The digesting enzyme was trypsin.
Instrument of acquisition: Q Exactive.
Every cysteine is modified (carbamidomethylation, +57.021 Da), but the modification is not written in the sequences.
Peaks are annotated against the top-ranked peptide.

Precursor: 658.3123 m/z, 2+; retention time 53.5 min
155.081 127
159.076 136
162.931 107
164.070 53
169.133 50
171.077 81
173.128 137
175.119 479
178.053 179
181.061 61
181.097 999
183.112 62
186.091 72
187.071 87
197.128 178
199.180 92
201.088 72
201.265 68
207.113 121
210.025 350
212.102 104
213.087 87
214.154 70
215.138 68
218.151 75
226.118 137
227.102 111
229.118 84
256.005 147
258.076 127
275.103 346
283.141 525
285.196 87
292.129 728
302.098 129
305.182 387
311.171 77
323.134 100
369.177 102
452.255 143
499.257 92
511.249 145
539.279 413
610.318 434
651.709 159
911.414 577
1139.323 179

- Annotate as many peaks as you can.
  218.151	y2 +AK
305.182	y3 +S
452.255	y4 +F
539.279	y5 +S
610.318	y6 +A
911.414	y9 +DAD
292.129	b2 +YQ
275.103	b2-17
302.098	internal DAD

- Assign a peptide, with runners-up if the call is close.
  YQIDADASFSAK (95%)

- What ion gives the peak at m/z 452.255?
  The ion observed at m/z 452.255 is y4. It represents the last 4 residues (FSAK), charge 1+.

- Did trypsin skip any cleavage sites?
  Missed cleavages: none.

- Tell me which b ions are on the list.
  b2.